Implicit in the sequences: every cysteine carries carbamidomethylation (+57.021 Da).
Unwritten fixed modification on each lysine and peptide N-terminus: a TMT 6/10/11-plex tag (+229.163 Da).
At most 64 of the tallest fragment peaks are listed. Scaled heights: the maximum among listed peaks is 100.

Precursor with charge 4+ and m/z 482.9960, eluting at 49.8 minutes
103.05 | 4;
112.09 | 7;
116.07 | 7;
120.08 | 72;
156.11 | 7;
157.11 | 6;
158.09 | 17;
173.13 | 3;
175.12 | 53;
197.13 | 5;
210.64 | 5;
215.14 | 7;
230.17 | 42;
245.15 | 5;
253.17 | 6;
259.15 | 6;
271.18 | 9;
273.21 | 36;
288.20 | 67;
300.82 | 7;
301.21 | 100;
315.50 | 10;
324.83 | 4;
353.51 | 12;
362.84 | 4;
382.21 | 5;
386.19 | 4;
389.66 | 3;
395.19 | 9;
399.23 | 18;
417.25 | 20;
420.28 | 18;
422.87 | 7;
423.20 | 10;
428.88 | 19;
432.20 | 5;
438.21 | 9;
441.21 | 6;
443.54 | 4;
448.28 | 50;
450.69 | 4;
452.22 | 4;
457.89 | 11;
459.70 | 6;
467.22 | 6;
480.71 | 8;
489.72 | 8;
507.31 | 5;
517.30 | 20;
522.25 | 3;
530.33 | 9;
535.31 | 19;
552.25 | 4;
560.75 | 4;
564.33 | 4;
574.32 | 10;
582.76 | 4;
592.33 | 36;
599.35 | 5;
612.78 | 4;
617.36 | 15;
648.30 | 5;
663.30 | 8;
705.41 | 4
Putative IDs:
1) AFSGLTQNPESIELR with a calcium ion in place of two protons (+37.947 Da); the site is not settled (prob. 90%)
Protein: Thrombospondin-4 (Thbs4, Q9Z1T2)
Location: 161-175
Fragment assignments:
175.12: y1 +R
288.20: y2 +L
417.25: y3 +E
530.33: y4 +I
617.36: y5 +S
441.21: y7++ +PE(+37.95)
612.78: y10++ +TQN
301.21: b1 +A
448.28: b2 +F
535.31: b3 +S
592.33: b4 +G
705.41: b5 +L
157.11: y1-H2O
158.09: y1-NH3
271.18: y2-NH3
399.23: y3-H2O
599.35: y5-H2O
432.20: y7-H2O++
489.72: y8-NH3++
517.30: b3-H2O
574.32: b4-H2O
273.21: a1
420.28: a2
507.31: a3
564.33: a4
197.13: internal LT-H2O
215.14: internal LT
112.09: R-NH3 immonium
120.08: F immonium
230.17: intact tag

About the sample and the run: Sampled organism(s): Mus musculus. Sample details: strain: C57BL/6 background; material: tibialis anterior muscle; health: mixed: healthy and Duchenne muscular dystrophy models; multiplexed genotypes: wild type, mdx, mdx52 (3 mice each); fraction: IEF fraction 51. Digestion: trypsin. Instrument and fragmentation method: Q Exactive, HCD.